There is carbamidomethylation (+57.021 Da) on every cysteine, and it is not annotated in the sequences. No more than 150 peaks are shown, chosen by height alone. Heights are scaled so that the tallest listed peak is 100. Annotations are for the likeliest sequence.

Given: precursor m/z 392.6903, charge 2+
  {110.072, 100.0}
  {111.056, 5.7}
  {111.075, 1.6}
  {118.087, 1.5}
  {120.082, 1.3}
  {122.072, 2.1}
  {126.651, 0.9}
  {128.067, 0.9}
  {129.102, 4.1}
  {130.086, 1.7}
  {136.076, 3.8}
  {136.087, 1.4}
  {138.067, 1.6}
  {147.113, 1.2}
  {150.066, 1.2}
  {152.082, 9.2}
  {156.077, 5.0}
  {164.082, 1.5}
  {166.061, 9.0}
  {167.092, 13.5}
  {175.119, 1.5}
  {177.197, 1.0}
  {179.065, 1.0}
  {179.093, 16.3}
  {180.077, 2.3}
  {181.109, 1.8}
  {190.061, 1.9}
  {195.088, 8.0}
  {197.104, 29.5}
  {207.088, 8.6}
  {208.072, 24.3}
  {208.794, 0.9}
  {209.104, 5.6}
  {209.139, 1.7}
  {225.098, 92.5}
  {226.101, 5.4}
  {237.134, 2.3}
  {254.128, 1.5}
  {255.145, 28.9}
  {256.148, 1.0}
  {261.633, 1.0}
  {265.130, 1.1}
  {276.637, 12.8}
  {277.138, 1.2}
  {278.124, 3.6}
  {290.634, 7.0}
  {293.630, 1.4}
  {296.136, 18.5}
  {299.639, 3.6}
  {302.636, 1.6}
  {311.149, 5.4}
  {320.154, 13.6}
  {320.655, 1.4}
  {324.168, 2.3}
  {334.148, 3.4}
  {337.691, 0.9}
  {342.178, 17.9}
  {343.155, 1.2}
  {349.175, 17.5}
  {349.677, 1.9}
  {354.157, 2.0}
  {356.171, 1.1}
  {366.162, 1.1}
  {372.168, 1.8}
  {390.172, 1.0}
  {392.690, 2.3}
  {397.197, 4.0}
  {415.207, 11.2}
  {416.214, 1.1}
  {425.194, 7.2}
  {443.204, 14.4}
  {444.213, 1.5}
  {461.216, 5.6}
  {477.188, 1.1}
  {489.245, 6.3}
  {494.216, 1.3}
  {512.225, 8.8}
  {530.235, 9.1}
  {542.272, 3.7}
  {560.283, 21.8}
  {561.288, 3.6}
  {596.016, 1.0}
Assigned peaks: {"118.087": "y1", "255.145": "y2", "342.178": "y3", "489.245": "y4", "560.283": "y5", "349.175": "y6^2", "225.098": "b2", "296.136": "b3", "443.204": "b4", "530.235": "b5", "334.148": "b6^2", "237.134": "y2-18", "324.168": "y3-18", "542.272": "y5-18", "207.088": "b2-18", "278.124": "b3-18", "425.194": "b4-18", "512.225": "b5-18", "197.104": "a2", "415.207": "a4", "392.690": "precursor^2", "181.109": "int(HA-28)", "209.104": "int(HA)", "354.157": "int(FSH-18)", "356.171": "int(HAF)", "372.168": "int(FSH)", "110.072": "immonium H", "120.082": "immonium F", "111.075": "immonium H M+1", "226.101": "b2 M+1", "256.148": "y2 M+1", "349.677": "y6^2 M+1", "416.214": "a4 M+1", "561.288": "y5 M+1"}
Candidates:
1. SHAFSHV | secure
Modified residues: none; Elemental formula: C35H49N11O10; Calculated mass: 783.3664 Da; Mass error: -0.4 ppm; Intensity explained: 70%; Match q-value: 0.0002; Protein: PDZ and LIM domain protein 7 (PDLIM7, Q9NR12); Position in protein: 451-457; Organism: Homo sapiens; Neutral mass: 783.366 Da

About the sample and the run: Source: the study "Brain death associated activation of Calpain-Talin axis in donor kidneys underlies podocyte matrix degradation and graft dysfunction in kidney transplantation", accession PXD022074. The analysed material came from Homo sapiens. The peptides come from proteins digested with trypsin. The peptides were measured on Q Exactive HF.